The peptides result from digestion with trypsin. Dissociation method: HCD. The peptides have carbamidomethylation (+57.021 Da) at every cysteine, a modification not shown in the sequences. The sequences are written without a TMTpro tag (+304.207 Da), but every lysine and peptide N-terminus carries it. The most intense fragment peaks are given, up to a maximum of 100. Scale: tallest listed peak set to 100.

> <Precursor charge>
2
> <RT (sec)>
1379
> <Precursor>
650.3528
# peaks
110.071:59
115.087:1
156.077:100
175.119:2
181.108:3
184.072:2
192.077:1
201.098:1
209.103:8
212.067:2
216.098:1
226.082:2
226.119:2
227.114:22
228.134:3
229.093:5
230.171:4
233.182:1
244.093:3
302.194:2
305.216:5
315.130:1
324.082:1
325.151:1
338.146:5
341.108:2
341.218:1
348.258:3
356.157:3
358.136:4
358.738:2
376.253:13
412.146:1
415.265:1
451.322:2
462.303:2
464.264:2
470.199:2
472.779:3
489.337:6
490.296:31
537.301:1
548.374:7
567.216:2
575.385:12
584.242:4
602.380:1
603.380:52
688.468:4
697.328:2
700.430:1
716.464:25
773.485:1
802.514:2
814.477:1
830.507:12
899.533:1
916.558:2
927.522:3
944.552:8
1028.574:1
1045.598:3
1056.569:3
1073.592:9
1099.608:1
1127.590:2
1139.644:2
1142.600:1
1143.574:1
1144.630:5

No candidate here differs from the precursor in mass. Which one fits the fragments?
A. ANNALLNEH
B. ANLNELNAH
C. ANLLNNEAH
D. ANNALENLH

Pick C, ANLLNNEAH.

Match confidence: 99%
Assignments:
156.08  y1
227.11  y2
356.16  y3
470.20  y4
584.24  y5
697.33  y6
376.25  b1
490.30  b2
603.38  b3
716.46  b4
830.51  b5
944.55  b6
1073.59  b7
1144.63  b8
209.10  y2-18
338.15  y3-18
567.22  y5-17
927.52  b6-17
1056.57  b7-17
348.26  a1
462.30  a2
575.39  a3
688.47  a4
802.51  a5
916.56  a6
1045.60  a7
201.10  internal NN-28
216.10  internal NE-28
226.08  internal NE-18
228.13  internal NL
229.09  internal NN
244.09  internal NE
315.13  internal NEA
341.22  internal NLL
358.14  internal NNE
110.07  immonium H
305.22  cleaved tag